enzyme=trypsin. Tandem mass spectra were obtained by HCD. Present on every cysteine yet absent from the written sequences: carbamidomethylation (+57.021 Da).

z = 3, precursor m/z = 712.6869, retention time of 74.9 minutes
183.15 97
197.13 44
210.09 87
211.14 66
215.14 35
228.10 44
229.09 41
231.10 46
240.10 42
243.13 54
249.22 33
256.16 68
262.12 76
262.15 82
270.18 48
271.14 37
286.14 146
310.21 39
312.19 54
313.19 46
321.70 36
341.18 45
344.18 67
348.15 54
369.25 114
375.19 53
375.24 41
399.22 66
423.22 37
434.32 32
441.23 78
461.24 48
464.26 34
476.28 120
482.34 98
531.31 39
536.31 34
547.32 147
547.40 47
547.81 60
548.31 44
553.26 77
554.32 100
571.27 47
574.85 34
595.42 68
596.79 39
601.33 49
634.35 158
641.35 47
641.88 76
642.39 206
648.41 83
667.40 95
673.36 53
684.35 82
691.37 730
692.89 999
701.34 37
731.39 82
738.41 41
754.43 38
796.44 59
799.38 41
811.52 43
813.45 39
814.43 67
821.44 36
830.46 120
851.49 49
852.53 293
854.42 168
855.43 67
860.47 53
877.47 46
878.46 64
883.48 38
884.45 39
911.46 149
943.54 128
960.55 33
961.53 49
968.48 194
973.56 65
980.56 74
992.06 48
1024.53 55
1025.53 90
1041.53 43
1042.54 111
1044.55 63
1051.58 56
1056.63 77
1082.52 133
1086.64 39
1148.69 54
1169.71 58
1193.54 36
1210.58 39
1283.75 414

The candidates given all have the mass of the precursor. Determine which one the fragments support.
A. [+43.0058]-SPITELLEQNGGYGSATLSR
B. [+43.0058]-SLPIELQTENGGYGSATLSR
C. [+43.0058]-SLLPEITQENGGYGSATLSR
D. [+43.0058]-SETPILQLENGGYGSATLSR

A, [+43.0058]-SPITELLEQNGGYGSATLSR.

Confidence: 0.99
Peaks accounted for: 262.15: y2 +SR, 476.28: y4 +TL, 547.32: y5 +A, 634.35: y6 +S, 691.37: y7 +G, 911.46: y9 +GY, 968.48: y10 +G, 1082.52: y11 +N, 1210.58: y12 +Q, 228.10: b2 +[+43.0058]-SP, 341.18: b3 +I, 571.27: b5 +TE, 684.35: b6 +L, 673.36: y7-H2O, 596.79: y12-H2O++, 210.09: b2-H2O, 553.26: b5-H2O, 313.19: a3, 229.09: int(NGG), 312.19: int(PIT), 344.18: int(ITE), 441.23: int(PITE), 667.40: int(PITELL)